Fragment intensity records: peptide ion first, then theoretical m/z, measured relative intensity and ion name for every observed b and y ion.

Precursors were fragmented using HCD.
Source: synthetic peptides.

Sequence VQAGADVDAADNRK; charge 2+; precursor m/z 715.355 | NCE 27
147.113/2% [y1+]
228.134/76% [b2+]
299.171/26% [b3+]
303.214/2% [y2+]
356.193/6% [b4+]
417.257/23% [y3+]
427.230/8% [b5+]
502.244/2% [y9++]
532.284/9% [y4+]
542.257/15% [b6+]
566.273/15% [y11++]
601.792/72% [y12++]
603.321/10% [y5+]
641.325/7% [b7+]
642.302/3% [b13++]
665.821/26% [y13++]
674.358/31% [y6+]
756.352/12% [b8+]
789.385/33% [y7+]
827.389/2% [b9+]
888.453/29% [y8+]
898.427/3% [b10+]
1003.480/30% [y9+]
1013.453/6% [b11+]
1074.517/16% [y10+]
1131.539/41% [y11+]
1202.576/100% [y12+]

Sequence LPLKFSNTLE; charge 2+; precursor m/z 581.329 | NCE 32
148.060/58% [y1+]
211.144/42% [b2+]
261.145/40% [y2+]
324.228/8% [b3+]
451.261/20% [b8++]
452.323/9% [b4+]
507.803/4% [b9++]
524.787/27% [y9++]
599.392/10% [b5+]
686.424/7% [b6+]
800.466/24% [b7+]
838.430/15% [y7+]
901.514/100% [b8+]
951.515/20% [y8+]
1014.598/9% [b9+]
1048.567/23% [y9+]

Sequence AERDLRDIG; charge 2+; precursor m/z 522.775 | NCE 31
201.087/15% [b2+]
371.204/16% [b6++]
422.735/40% [y7++]
428.717/100% [b7++]
472.215/67% [b4+]
485.259/12% [b8++]
573.336/65% [y5+]
585.299/8% [b5+]
688.362/26% [y6+]

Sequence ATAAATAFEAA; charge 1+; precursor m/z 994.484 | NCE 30
173.092/21% [b2+]
244.129/43% [b3+]
315.166/100% [b4+]
386.203/73% [b5+]
487.251/52% [b6+]
558.288/40% [b7+]
705.357/19% [b8+]
834.399/16% [b9+]

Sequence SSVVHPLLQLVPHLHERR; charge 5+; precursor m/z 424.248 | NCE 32
175.071/7% [b2+]
175.119/15% [y1+]
315.511/8% [y7+++]
331.220/8% [y2+]
355.706/5% [y5++]
360.706/1% [b7++]
417.248/3% [b8++]
424.236/27% [y6++]
472.762/100% [y7++]
481.277/1% [b9++]
510.267/3% [b5+]
522.297/11% [y8++]
578.839/17% [y9++]
582.341/1% [y14+++]
597.322/5% [y4+]
642.868/8% [y10++]
677.397/1% [y17+++]
699.410/5% [y11++]
710.406/4% [y5+]
720.404/3% [b7+]
755.952/2% [y12++]
804.478/7% [y13++]
833.488/4% [b8+]
944.517/2% [y7+]
961.547/3% [b9+]

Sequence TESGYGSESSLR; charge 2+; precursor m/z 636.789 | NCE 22
175.119/5% [y1+]
231.098/100% [b2+]
288.203/2% [y2+]
318.130/19% [b3+]
375.151/9% [b4+]
375.235/5% [y3+]
449.717/5% [y8++]
462.267/11% [y4+]
521.744/42% [y10++]
538.214/18% [b5+]
586.265/5% [y11++]
591.310/9% [y5+]
595.236/4% [b6+]
678.342/14% [y6+]
735.363/63% [y7+]
898.427/12% [y8+]
955.448/19% [y9+]
1042.480/75% [y10+]

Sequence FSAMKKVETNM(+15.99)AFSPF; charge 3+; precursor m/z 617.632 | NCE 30
166.086/10% [y1+]
235.108/7% [b2+]
263.139/100% [y2+]
306.145/6% [b3+]
350.171/10% [y3+]
437.185/2% [b4+]
565.280/1% [b5+]
568.792/3% [b10++]
642.310/6% [b11++]
677.828/11% [b12++]
693.375/1% [b6+]
751.363/4% [b13++]
792.444/6% [b7+]
794.879/8% [b14++]
921.486/2% [b8+]
1283.612/1% [b11+]
1354.649/1% [b12+]

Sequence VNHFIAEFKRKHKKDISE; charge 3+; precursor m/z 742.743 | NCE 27
148.060/6% [y1+]
214.119/15% [b2+]
235.092/15% [y2+]
348.177/4% [y3+]
351.178/53% [b3+]
463.203/2% [y4+]
498.246/21% [b4+]
591.298/11% [y5+]
611.330/9% [b5+]
621.841/2% [b10++]
634.875/4% [y10++]
682.367/9% [b6+]
685.888/9% [b11++]
708.410/17% [y11++]
719.393/6% [y6+]
772.931/9% [y12++]
808.449/38% [y13++]
811.410/4% [b7+]
818.465/9% [b13++]
856.452/11% [y7+]
864.991/79% [y14++]
882.513/9% [b14++]
938.526/100% [y15++]
940.026/13% [b15++]
984.547/2% [y8+]
996.568/6% [b16++]
1007.055/43% [y16++]
1064.077/4% [y17++]

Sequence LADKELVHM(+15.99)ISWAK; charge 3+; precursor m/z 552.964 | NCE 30
147.113/100% [y1+]
185.128/61% [b2+]
218.150/26% [y2+]
300.155/17% [b3+]
404.229/13% [y3+]
444.723/52% [y7++]
453.756/57% [b8++]
491.261/30% [y4+]
494.258/35% [y8++]
527.273/26% [b9++]
550.800/13% [y9++]
557.293/22% [b5+]
583.816/22% [b10++]
604.345/35% [y5+]
615.321/35% [y10++]
627.332/17% [b11++]
670.377/26% [b6+]
679.368/57% [y11++]
720.371/17% [b12++]
736.882/83% [y12++]
751.381/52% [y6+]
755.890/9% [b13++]
769.445/30% [b7+]
772.401/83% [y13++]
888.440/35% [y7+]
987.508/13% [y8+]